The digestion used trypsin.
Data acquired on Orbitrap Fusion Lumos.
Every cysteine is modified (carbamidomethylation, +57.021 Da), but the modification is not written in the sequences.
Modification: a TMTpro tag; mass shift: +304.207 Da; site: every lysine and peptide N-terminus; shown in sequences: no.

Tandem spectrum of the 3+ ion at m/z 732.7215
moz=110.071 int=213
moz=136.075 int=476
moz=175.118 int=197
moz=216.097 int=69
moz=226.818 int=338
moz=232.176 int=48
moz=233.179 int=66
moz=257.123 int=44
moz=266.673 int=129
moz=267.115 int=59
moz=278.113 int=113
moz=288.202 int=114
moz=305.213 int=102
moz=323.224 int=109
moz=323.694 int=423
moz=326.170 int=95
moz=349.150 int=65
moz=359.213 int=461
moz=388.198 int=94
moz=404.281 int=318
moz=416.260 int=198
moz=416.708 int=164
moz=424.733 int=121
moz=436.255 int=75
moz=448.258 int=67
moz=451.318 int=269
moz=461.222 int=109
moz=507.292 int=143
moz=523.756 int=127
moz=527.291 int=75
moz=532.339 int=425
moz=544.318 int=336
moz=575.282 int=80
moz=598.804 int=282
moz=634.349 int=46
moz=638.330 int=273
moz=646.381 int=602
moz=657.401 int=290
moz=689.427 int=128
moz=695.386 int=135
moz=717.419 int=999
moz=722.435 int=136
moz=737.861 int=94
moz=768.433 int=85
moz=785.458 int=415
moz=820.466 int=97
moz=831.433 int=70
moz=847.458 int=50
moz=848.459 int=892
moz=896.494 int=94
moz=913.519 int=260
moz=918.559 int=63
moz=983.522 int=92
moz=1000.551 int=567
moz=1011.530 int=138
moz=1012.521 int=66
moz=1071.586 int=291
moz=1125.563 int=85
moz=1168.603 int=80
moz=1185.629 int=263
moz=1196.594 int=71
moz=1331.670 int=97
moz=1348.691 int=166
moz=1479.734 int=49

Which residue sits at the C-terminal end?
Arginine, R.

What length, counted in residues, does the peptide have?
16 amino acid residues.

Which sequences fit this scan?
VQNAMYNASQQLQQIR
P(correct): 99%

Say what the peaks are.
175.118 → y1
288.202 → y2
416.260 → y3
544.318 → y4
657.401 → y5
785.458 → y6
913.519 → y7
1000.551 → y8
1071.586 → y9
1185.629 → y10
1348.691 → y11
1479.734 → y12
404.281 → b1
532.339 → b2
646.381 → b3
717.419 → b4
848.459 → b5
1011.530 → b6
1125.563 → b7
1196.594 → b8
527.291 → y4-17
768.433 → y6-17
896.494 → y7-17
983.522 → y8-17
1168.603 → y10-17
1331.670 → y11-17
831.433 → b5-17
689.427 → a4
820.466 → a5
216.097 → int. SQ
257.123 → int. QQ
278.113 → int. YN
349.150 → int. YNA
136.075 → immonium Y
305.213 → whole tag